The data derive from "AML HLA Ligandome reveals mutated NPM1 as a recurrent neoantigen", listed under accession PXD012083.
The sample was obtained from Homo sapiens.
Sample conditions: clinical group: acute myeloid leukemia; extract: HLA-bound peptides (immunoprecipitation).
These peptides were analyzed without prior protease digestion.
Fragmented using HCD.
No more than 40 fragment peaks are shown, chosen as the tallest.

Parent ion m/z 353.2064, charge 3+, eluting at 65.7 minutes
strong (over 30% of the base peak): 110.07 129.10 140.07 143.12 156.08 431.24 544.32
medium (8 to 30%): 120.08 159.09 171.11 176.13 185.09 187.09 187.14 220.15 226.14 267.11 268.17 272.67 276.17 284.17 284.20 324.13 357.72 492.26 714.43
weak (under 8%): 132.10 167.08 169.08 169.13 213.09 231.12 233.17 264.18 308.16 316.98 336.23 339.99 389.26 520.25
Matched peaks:
- imm(H), 110.07
- imm(F), 120.08
- y1, 156.08
- b2-H2O, 213.09
- y4²⁺, 272.67
- y6²⁺, 357.72
- y3, 431.24
- y4, 544.32
- y6, 714.43
Peptide call: ETIGIIFKH
Reliability: confident
Not ruled out: none found
Calculated mass: 1056.5968 Da
Bond coverage: 4 of 8
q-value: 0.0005
Precursor neutral mass: 1056.597 Da